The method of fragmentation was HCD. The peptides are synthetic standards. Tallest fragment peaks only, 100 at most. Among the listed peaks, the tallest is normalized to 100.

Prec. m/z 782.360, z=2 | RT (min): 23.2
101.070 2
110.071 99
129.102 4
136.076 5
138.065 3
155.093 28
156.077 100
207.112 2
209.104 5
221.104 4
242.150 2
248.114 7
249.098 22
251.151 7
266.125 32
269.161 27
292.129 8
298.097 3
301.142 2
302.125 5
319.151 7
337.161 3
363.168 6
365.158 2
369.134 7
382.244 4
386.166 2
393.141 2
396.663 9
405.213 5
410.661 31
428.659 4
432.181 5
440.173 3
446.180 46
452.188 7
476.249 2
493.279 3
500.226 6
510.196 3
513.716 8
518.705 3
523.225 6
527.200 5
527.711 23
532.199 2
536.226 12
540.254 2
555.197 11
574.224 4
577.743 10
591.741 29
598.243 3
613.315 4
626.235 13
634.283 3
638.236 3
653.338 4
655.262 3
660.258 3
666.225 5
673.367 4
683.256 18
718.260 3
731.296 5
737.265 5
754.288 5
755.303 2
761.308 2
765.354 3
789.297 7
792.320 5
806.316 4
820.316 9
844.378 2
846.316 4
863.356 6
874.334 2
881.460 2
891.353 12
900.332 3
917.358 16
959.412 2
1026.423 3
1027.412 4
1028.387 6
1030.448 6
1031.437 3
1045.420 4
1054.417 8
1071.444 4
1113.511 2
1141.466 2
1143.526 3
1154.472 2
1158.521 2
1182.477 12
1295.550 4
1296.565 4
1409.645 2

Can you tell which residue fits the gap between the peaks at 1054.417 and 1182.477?
The spacing of 128.060 matches glutamine (Q), whose residue mass is 128.059.

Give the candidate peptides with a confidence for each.
HQADAC[Carbamidomethyl]HAYQIIH - 0.99

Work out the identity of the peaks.
101.070  Q immonium
110.071  H immonium
136.076  Y immonium
138.065  y1-H2O
156.077  y1
209.104  internal-HA
242.150  internal-QI
248.114  b2-H2O
249.098  b2-NH3
251.151  y2-H2O
266.125  b2
269.161  y2
292.129  internal-YQ
298.097  internal-C[Carbamidomethyl]H
319.151  b3-H2O
337.161  b3
363.168  internal-AYQ
369.134  internal-AC[Carbamidomethyl]H
382.244  y3
386.166  internal-QADA
405.213  internal-YQI
410.661  b7^2
440.173  internal-AC[Carbamidomethyl]HA
446.180  b8^2
452.188  b4
476.249  internal-AYQI
493.279  y4-NH3
500.226  internal-HAYQ
518.705  b9-H2O^2
523.225  b5
527.711  b9^2
532.199  internal-C[Carbamidomethyl]HAY
591.741  b10^2
655.262  a6
666.225  b6-NH3
673.367  y5
683.256  b6
792.320  a7
820.316  b7
863.356  a8
874.334  b8-NH3
881.460  y7
891.353  b8
1026.423  a9
1054.417  b9
1154.472  a10
1182.477  b10
1295.550  b11

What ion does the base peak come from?
It is y1 at m/z 156.077: the last residue (H), charge 1+.

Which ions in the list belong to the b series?
b2, b3, b4, b5, b6, b7, b8, b9, b10 and b11.

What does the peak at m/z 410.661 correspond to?
The peak at m/z 410.661 belongs to b7^2, i.e. the first 7 residues (HQADACH), charge 2+.

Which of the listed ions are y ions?
y1, y2, y3, y5 and y7.